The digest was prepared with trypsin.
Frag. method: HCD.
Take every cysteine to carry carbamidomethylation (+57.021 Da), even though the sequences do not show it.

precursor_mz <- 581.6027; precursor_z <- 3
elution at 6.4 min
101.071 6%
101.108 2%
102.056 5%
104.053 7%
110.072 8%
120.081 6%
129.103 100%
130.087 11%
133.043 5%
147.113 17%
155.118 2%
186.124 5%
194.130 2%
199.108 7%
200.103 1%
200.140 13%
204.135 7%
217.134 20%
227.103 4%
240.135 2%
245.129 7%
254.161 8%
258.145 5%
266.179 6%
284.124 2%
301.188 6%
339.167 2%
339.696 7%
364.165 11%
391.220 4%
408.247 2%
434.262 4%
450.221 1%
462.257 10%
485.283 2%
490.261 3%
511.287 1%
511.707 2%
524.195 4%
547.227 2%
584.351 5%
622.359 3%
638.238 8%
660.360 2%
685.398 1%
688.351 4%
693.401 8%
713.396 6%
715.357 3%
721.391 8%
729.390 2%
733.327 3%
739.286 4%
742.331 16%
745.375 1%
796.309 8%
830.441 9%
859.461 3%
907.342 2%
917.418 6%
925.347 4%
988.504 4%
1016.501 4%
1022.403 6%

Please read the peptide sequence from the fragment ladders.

Precursor: m/z 581.6027; charge: 3+; neutral mass: 1741.786 Da.

y series from the C-terminal end, starting value H2O + H+ (19.018):
y1 147.113: +128.095 = K
y2 204.135: +57.022 = G
y3 364.165: +160.030 = C(+57.02)
y4 524.195: +160.030 = C(+57.02)
y? 638.238: +114.043 = a mass that would fit N, or G + G
y? 739.286: +101.048 = T
y? 796.309: +57.023 = G
y? 925.347: +129.038 = E
y? 1022.403: +97.056 = P
Beyond the last y ion, up to the whole peptide (MH+): 720.39 = a stretch that the mass alone does not identify

Sequence with mass gaps: <720.39>PEGT<114.043>CCGK.

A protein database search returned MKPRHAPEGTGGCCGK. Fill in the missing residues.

Gap 720.39 -> MKPRHA (720.385)
Gap 114.043 -> GG (114.043)
Peptide mass: 1741.781 Da (calculated).

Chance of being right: 99%
Explained peaks:
mz,ion
129.103,y1-18
147.113,y1
742.331,y14^2+
130.087,y1-17
364.165,y3
462.257,int PRHA
721.391,b6
693.401,a6
110.072,imm(H)
638.238,y6
796.309,y8
104.053,imm(M)
204.135,y2
1022.403,y10
133.043,imm(C(cam))
102.056,imm(E)
186.124,y2-18
925.347,y9
739.286,y7
688.351,int PRHAPE
391.220,int PRH
524.195,y4
733.327,y14-18^2+
907.342,y9-18
511.707,y10^2+
284.124,int PEG
101.108,imm(K)
547.227,y11^2+